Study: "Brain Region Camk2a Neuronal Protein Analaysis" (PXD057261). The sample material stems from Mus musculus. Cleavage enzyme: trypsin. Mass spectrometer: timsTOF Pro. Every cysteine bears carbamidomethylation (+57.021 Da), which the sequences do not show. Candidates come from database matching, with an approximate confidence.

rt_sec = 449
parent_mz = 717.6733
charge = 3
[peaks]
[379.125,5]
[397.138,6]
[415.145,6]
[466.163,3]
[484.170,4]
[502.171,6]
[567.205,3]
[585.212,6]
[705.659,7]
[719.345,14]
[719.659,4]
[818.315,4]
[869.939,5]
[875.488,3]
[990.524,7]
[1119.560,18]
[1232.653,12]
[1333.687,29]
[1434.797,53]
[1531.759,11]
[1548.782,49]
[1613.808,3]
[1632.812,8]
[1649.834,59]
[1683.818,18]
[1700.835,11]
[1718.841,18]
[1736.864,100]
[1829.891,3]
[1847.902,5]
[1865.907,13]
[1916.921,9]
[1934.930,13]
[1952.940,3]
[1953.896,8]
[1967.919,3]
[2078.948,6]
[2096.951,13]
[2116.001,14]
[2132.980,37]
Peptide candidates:
#1 [Glu->pyro-Glu]-ESSESTNTTIEDEDTKVRK, favoured, 70%
Ions assigned:
b4-H2O 397.138
b4 415.145
b5-H2O 484.170
b6-H2O 585.212
b8 818.315
y7 875.488
y8 990.524
y9 1119.560
y10 1232.653
y11 1333.687
y13-NH3 1531.759
y13 1548.782
y14-NH3 1632.812
y14 1649.834
y15-H2O 1718.841
y15 1736.864
y16-H2O 1847.902
y16 1865.907
y17-H2O 1934.930
y17 1952.940